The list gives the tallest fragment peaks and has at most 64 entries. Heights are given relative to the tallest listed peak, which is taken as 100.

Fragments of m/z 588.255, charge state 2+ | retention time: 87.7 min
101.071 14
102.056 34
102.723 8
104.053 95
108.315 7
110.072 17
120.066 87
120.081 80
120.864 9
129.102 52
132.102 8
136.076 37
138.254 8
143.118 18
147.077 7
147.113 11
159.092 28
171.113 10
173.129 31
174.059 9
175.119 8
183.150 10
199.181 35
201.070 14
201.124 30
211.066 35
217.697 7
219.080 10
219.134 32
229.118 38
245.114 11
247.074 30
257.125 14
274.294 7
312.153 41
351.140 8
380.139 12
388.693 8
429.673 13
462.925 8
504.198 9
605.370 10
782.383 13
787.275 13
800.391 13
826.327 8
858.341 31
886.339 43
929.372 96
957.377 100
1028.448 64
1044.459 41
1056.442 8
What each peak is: b8 at 957.38, Imm-M at 104.05, y1 at 120.07, Imm-F at 120.08, a9 at 1028.45, b7 at 886.34, y9 at 1044.46, Imm-Y at 136.08, y1-H2O at 102.06, y2 at 219.13, a7 at 858.34, b2 at 247.07, y2-H2O at 201.12, int AV-CO at 143.12, Imm-Q at 101.07, a2 at 219.08, int AV at 171.11, b9 at 1056.44
Call: MDYNSFQAVT (0.98)
Modifications: none
Elemental formula: C51H74N12O18S
Intensity explained: 55%
Backbone bonds with an ion: 5 of 9
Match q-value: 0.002
Source protein: Adhesion G protein-coupled receptor F5 (ADGRF5, Q8IZF2)
Residues: 261-270
Species: Homo sapiens
Observed mass: 1174.495 Da
Peptide ends: one end was not made by the enzyme
Order not shown by the fragments: Y3-Q7

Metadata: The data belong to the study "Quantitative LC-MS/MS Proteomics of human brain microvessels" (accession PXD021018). Origin (species): Homo sapiens. Sample conditions: material: brain microvessels; extract: tryptic peptides (FASP). Digestion enzyme: trypsin. The instrument in this experiment was Q Exactive HF; ions were fragmented by HCD.